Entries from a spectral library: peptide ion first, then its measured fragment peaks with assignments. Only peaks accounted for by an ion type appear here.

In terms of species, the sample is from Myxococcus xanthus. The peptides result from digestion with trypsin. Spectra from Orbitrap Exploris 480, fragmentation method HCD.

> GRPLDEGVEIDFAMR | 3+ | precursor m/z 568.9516
306.159 110 y(2)
326.172 76 internal PLD
363.181 115 b(7) 2+
377.196 240 y(3)
412.717 170 b(8) 2+
477.238 70 b(9) 2+
524.262 589 y(4)
539.294 230 b(5)
639.291 999 y(5)
668.338 122 b(6)
707.343 63 b(7)-H2O
725.357 958 b(7)
752.376 573 y(6)
796.430 253 a(8)
824.423 454 b(8)
863.403 160 y(7)-H2O
881.418 669 y(7)
925.475 90 a(9)
953.468 573 b(9)
Est. probability: 99%

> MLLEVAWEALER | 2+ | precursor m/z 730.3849
358.217 243 b(3)
617.329 253 y(5)
803.406 665 y(6)
874.443 999 y(7)
973.505 578 y(8)
1102.559 597 y(9)
1215.646 327 y(10)
Est. probability: 99%

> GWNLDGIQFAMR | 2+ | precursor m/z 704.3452
306.160 57 y(2)
358.152 255 b(3)
377.195 75 y(3)
524.262 185 y(4)
652.323 326 y(5)
695.836 57 precursor-NH3 2+
765.413 159 y(6)
822.429 696 y(7)
937.454 999 y(8)
1050.542 421 y(9)
1147.559 148 y(10)-NH3
1164.586 329 y(10)
Est. probability: 99%